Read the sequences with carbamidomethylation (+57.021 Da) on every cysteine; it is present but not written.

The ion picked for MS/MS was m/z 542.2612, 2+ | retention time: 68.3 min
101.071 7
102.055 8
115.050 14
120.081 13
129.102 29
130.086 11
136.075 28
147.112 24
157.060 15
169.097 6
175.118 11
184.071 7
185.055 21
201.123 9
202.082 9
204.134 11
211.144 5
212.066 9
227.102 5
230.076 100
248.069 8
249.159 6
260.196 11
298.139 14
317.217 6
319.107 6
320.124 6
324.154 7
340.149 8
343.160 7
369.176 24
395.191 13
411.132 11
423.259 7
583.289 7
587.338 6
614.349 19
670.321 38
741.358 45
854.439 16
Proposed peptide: NN[Deamidated]LASCYLK
Reliability: 0.50
Other possibilities: N[Deamidated]NLASCYLK, 0.50
Observed mass: 1082.508 Da
Fragment matches under the best match: 230.076: b2; 741.358: y6; 670.321: y5; 129.102: y1-H2O; 136.075: Imm-Y; 147.112: y1; 854.439: y7; 411.132: internal-SCY; 260.196: y2; 130.086: y1-NH3; 212.066: b2-H2O; 202.082: a2; 248.069: internal-SC; 583.289: y4; 343.160: b3; 423.259: y3; 319.107: internal-ASC

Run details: Taxonomy: Homo sapiens. Conditions of this sample: method: strong cation exchange fractionation; extract: strong cation exchange peptide fraction; fraction: SCX fraction 2. Enzymatic digestion was performed using trypsin. Fragmentation was done with HCD.